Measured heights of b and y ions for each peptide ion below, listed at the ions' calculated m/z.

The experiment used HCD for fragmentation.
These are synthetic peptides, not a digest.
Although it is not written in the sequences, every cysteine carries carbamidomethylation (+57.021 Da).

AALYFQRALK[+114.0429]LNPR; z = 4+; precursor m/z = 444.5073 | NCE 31
143.081 14 b2
175.119 4 y1
256.166 2 b3
272.172 14 y2
371.222 2 y5 2+
386.215 9 y3
452.933 2 y10 3+
499.299 11 y4
507.288 5 y11 3+
541.333 8 y8 2+
605.362 35 y9 2+
678.897 100 y10 2+
741.437 4 y5
752.425 4 b12 2+
760.428 65 y11 2+
816.970 1 y12 2+
854.521 2 y6
925.558 2 y7

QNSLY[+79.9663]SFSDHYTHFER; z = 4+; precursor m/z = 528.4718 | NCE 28
175.119 10 y1
243.109 5 b2
304.162 3 y2
330.491 5 y7 3+
397.844 5 y9 3+
446.867 12 y10 3+
451.230 18 y3
475.878 19 y11 3+
495.233 29 y7 2+
552.747 15 y8 2+
556.887 100 y12 3+
588.289 14 y4
594.582 27 y13 3+
596.263 69 y9 2+
623.593 18 y14 3+
669.797 30 y10 2+
689.337 19 y5
713.313 43 y11 2+
834.828 44 y12 2+
852.400 16 y6
891.370 4 y13 2+

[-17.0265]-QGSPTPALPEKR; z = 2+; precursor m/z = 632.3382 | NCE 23
175.119 9 y1
303.214 24 y2
353.146 5 b4
405.745 51 y7 2+
432.257 1 y3
454.193 51 b5
504.795 25 y9 2+
529.309 74 y4
548.311 8 y10 2+
551.246 2 b6
622.283 35 b7
642.393 13 y5
713.430 6 y6
735.367 20 b8
810.483 100 y7
911.531 4 y8
961.463 1 b10

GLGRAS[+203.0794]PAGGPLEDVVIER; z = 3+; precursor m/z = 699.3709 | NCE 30
175.119 46 y1
304.162 12 y2
384.235 11 b4
417.246 35 y3
455.272 5 b5
516.314 56 y4
535.298 64 y9 2+
562.788 3 b11 2+
563.809 5 y10 2+
615.382 100 y5
676.364 16 y13 2+
730.409 85 y6
745.384 8 b6
842.437 3 b7
859.452 95 y7
913.474 4 b8
970.495 11 b9
972.536 28 y8
1027.517 30 b10
1069.589 34 y9
1126.610 10 y10
1183.632 19 y11
1254.669 4 y12
1351.722 12 y13

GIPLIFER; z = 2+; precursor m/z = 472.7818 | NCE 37
171.113 4 b2
175.119 28 y1
268.166 2 b3
304.162 5 y2
387.729 6 y6 2+
451.230 35 y3
564.314 100 y4
677.398 68 y5
774.451 39 y6

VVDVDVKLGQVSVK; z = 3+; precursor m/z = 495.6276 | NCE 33
147.113 32 y1
199.144 41 b2
246.181 15 y2
314.171 24 b3
333.213 29 y3
413.239 1 b4
429.774 29 y8 2+
432.282 12 y4
479.308 37 y9 2+
528.266 6 b5
536.822 33 y10 2+
560.340 5 y5
586.356 32 y11 2+
617.362 70 y6
643.869 100 y12 2+
693.404 42 y13 2+
730.446 88 y7
858.541 58 y8
957.609 14 y9
1072.636 18 y10
1171.704 2 y11

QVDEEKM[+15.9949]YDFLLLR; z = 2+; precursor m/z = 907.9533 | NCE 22
175.119 30 y1
228.134 12 b2
288.203 19 y2
343.161 11 b3
401.287 16 y3
472.204 19 b4
514.371 10 y4
601.246 20 b5
661.440 100 y5
672.355 13 y10 2+
707.813 6 b11 2+
729.341 14 b6
736.876 23 y11 2+
776.466 17 y6
794.390 40 y12 2+
843.924 13 y13 2+
939.530 25 y7
1039.440 7 b8
1086.565 28 y8
1154.467 37 b9
1214.660 20 y9
1343.703 12 y10
1587.772 12 y12
1640.788 10 b13